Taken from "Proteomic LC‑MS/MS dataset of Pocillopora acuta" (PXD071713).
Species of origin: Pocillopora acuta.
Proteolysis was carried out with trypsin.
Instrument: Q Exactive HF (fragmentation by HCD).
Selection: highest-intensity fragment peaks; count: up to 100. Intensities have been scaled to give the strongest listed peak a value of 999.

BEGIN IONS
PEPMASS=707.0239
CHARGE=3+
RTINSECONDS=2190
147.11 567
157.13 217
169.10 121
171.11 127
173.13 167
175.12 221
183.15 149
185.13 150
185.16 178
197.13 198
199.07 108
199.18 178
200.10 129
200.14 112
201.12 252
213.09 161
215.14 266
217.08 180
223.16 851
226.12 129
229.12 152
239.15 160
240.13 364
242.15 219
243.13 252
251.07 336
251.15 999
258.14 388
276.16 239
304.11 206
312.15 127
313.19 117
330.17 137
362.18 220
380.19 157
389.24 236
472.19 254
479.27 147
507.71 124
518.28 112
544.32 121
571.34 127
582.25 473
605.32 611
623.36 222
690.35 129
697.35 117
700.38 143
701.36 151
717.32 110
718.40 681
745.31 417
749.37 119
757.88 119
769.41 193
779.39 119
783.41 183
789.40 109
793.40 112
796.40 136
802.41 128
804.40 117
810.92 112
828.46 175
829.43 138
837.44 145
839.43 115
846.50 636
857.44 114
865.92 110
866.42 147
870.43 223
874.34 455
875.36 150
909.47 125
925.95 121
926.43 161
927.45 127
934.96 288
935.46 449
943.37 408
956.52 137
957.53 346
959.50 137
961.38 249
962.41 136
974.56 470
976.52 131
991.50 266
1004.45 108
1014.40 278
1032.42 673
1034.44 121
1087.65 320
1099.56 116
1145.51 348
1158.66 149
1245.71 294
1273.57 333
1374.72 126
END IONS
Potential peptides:
* HLESDYESALQKISELEK: 99%
Modified residues: none; Theoretical neutral mass: 2118.0481 Da; Mass error: +0.8 ppm; Explained intensity: 71%; Bond coverage: 16 of 17; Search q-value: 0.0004; Protein match: Uncharacterized protein (pdam_00001018, A0A3M6T619); Protein positions: 1526-1543; Residues the ladder does not order: S4-D5
Explained peaks:
251.15,b2
223.16,a2
718.40,y6
1032.42,b9
846.50,y7
605.32,y5
147.11,y1
582.25,b5
974.56,y8
935.46,y16++ isotope
745.31,b6
943.37,b8-H2O
258.14,y2-H2O
1145.51,b10
957.53,y8-NH3
1273.57,b11
1087.65,y9
1245.71,y11
934.96,y16++
1014.40,b9-H2O
215.14,LE-CO internal
991.50,y17++
472.19,b8-H2O++
243.13,LE internal
201.12,IS internal
961.38,b8
276.16,y2
389.24,y3
870.43,y15++
623.36,y11++
362.18,b3-H2O
242.15,LQ internal
157.13,AL-CO internal
769.41,y13++
217.08,ES internal
173.13,IS-CO internal
926.43,y16-NH3++
380.19,b3
701.36,parent-NH3+++
185.13,AL internal
1158.66,y10
866.42,b15++ isotope
479.27,y8-NH3++
700.38,y6-H2O
330.17,LES internal
312.15,LES-H2O internal
571.34,y10-NH3++
507.71,b9-H2O++
925.95,y16-H2O++
544.32,y9++
749.37,b13-NH3++
757.88,b13++
313.19,ALQ internal
518.28,y4
717.32,a6
865.92,b15++
199.07,ES-H2O internal